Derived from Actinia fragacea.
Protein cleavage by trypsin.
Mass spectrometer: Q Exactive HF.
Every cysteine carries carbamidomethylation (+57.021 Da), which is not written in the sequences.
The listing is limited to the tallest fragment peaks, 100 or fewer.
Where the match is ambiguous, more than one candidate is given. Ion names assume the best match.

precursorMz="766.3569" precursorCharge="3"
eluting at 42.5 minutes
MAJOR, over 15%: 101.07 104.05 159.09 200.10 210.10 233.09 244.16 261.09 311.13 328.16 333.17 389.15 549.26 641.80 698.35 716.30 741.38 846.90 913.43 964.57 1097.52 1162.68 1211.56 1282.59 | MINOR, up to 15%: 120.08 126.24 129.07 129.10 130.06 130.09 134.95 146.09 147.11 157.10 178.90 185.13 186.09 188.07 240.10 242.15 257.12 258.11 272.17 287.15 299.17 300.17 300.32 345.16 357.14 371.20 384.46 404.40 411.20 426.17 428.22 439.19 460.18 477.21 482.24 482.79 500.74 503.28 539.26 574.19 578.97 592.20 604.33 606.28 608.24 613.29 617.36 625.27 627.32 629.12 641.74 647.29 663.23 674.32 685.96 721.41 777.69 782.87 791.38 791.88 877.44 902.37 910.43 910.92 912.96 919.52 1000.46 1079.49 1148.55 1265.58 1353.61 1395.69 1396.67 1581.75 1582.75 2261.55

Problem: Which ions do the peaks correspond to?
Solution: y1 (147.11), y3 (333.17), y5 (503.28), y6 (604.33), y7 (741.38), y9 (913.43), y10 (1000.46), y10²⁺ (500.74), y11 (1097.52), y11²⁺ (549.26), y12 (1211.56), y12²⁺ (606.28), y13 (1282.59), y13²⁺ (641.80), y14 (1395.69), y14²⁺ (698.35), y15 (1581.75), y15²⁺ (791.38), b2 (261.09), b3 (389.15), b4 (460.18), b6 (716.30), b7 (902.37), y1-H2O (129.10), y1-NH3 (130.09), y11-H2O (1079.49), y13-NH3 (1265.58), y15-NH3²⁺ (782.87), y16-NH3²⁺ (846.90), y17-H2O²⁺ (910.43), y17-NH3²⁺ (910.92), a2 (233.09), int LA (185.13), int AN (186.09), int QA (200.10), int EQ-H2O (240.10), int QQ (257.12), int EQ (258.11), int WL-CO (272.17), int LAN (299.17), int WL (300.17), int QAQ (328.16), int PSGD (357.14), int WLA (371.20), int QWL (428.22), imm. Q (101.07), imm. M (104.05), imm. W (159.09), y15²⁺ isotope (791.88), y15 isotope (1582.75)

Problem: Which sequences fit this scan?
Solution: MEQAQQWLANPSGDHTGLGEK
Conf.: high
Alternative assignments: -

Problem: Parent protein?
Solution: Vinculin (LOC116293823, A0A6P8HPZ5, Actinia tenebrosa), residues 386 to 406.

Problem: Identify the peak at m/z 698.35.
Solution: What appears at m/z 698.35 is y14²⁺, namely the last 14 residues (LANPSGDHTGLGEK), charge 2+.

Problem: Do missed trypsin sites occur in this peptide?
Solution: Missed cleavages: none.

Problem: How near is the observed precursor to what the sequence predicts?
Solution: Calculated m/z: 766.3587; error: -2.3 ppm.